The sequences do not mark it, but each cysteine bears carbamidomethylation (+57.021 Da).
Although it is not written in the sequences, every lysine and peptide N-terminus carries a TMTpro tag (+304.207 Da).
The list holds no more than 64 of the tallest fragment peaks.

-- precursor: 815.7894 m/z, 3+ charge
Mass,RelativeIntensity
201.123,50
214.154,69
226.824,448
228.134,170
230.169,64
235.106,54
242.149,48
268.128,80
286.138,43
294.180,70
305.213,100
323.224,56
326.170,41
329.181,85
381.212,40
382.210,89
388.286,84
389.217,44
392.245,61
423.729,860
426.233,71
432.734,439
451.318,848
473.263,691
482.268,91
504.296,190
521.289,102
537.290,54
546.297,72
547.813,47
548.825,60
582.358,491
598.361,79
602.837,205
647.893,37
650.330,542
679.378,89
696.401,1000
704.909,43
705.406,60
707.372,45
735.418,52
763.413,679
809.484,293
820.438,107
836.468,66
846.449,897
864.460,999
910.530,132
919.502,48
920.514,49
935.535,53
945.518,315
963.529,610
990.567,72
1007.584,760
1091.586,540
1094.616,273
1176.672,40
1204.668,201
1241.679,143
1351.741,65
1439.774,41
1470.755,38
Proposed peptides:
#1 SEELTVQLFSPTINMK (confident, 99%)
Mods: only the fixed ones
Theoretical neutral mass: 2444.3482 Da
Precursor error: -0.7 ppm
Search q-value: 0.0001
From protein: Lipoprotein (Bd1981, Q6MLM6)
Residues: 47-62
Observed mass: 2444.346 Da
Annotated peaks:
TV internal	201.123
QL-CO internal	214.154
VQ internal	228.134
FS internal	235.106
QL internal	242.149
SPT-H2O internal	268.128
SPT internal	286.138
cleaved tag	305.213
TVQ internal	329.181
QLF internal	389.217
b1	392.245
PTIN internal	426.233
y1	451.318
y6²⁺	504.296
b2	521.289
y7²⁺	547.813
y2	582.358
b3	650.330
y3-NH3	679.378
y3	696.401
a4	735.418
b4	763.413
y4	809.484
a5	836.468
b5-H2O	846.449
b5	864.460
y5	910.530
a6	935.535
b6-H2O	945.518
b6	963.529
y6-NH3	990.567
y6	1007.584
b7	1091.586
y7	1094.616
a8	1176.672
b8	1204.668
y8	1241.679
b9	1351.741

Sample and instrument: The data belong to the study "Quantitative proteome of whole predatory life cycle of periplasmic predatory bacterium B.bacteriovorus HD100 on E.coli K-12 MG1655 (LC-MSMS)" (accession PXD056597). The analysed material came from Bdellovibrio bacteriovorus HD100. The sample: strain: HD100 and K-12 MG1655; material: cell pellet; genotype: wild type; medium: Ca/HEPES buffer. Cleaved with trypsin. Data were collected on Orbitrap Fusion Lumos.